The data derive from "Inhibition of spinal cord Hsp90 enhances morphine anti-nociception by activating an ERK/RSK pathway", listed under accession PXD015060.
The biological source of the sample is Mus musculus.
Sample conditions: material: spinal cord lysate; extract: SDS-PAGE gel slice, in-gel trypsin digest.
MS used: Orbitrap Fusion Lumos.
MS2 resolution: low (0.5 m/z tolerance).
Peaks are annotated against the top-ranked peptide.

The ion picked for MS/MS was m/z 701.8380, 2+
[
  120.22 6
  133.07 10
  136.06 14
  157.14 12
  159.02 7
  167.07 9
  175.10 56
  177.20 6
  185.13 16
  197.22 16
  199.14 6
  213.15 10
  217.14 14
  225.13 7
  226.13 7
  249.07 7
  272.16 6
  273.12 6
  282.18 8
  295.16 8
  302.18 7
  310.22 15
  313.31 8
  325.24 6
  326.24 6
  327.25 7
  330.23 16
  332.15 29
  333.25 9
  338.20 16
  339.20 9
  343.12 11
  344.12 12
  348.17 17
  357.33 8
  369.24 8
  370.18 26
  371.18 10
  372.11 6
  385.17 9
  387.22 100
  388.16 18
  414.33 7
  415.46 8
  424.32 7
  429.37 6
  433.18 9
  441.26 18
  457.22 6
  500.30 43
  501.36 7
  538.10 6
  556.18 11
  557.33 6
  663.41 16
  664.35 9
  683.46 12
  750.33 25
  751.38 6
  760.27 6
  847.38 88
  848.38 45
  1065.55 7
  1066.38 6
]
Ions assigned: 175.10 y1 +R, 387.22 y3 +PD, 500.30 y4 +I, 663.41 y5 +Y, 750.33 y6 +S, 847.38 y7 +P, 1065.55 y9 +CD, 225.13 b2 +[-17.0265]-QL, 338.20 b3 +I, 441.26 b4 +C, 556.18 b5 +D, 157.14 y1-H2O, 272.16 y2-H2O, 273.12 y2-NH3, 369.24 y3-H2O, 370.18 y3-NH3, 538.10 b5-H2O, 197.22 a2, 310.22 a3, 136.06 immonium Y, 388.16 y3 M+1, 501.36 y4 M+1, 664.35 y5 M+1, 751.38 y6 M+1, 848.38 y7 M+1, 1066.38 y9 M+1
Peptide: [-17.0265]-QLICDPSYIPDR (confident, 99%)
Molecular formula: C62H95N15O20S | Theoretical neutral mass: 1401.6599 Da | Error: +1.1 ppm | Share of listed intensity explained: 63% | Source protein: Rab GDP dissociation inhibitor alpha (Gdi1, P50396) | Location: 279-290 | Species: Mus musculus | Observed mass: 1401.661 Da | Residues whose order the peaks leave open: Q1-L2, P10-D11